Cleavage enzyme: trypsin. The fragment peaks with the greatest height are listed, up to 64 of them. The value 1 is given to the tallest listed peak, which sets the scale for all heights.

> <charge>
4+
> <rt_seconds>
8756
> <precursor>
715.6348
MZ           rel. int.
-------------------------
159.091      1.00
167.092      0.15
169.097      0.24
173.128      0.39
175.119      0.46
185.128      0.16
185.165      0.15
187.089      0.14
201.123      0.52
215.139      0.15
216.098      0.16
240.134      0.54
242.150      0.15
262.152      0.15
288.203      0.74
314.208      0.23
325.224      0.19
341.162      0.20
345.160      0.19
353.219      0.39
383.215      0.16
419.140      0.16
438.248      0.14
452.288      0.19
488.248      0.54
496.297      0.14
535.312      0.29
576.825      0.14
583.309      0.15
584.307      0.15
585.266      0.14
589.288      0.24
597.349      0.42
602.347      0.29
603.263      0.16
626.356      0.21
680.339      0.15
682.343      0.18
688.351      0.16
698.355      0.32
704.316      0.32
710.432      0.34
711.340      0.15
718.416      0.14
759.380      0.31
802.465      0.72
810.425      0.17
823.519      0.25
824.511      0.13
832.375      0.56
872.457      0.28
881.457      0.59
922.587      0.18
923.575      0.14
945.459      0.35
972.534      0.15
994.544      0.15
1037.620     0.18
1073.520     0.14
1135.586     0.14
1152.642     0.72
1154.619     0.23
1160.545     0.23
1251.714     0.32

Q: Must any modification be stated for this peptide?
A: Yes. To be listed: deamidation on N18.

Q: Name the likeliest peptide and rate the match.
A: SIIASELSDPGWPAALVN(deam)DVLLTLHAR
Est. probability: 0.98

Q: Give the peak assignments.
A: 175.119 y1, 383.215 y3, 496.297 y4, 597.349 y5, 710.432 y6, 823.519 y7, 922.587 y8, 1037.620 y9, 1152.642 y10, 576.825 y10++, 1251.714 y11, 626.356 y11++, 718.416 y13++, 802.465 y15++, 535.312 y15+++, 972.534 y18++, 201.123 b2, 314.208 b3, 583.309 b6-H2O, 173.128 a2, 169.097 internal PA, 185.128 internal IA, 215.139 internal LT, 240.134 internal PAA, 341.162 internal PGW, 353.219 internal PAAL, 452.288 internal PAALV, 159.091 imm W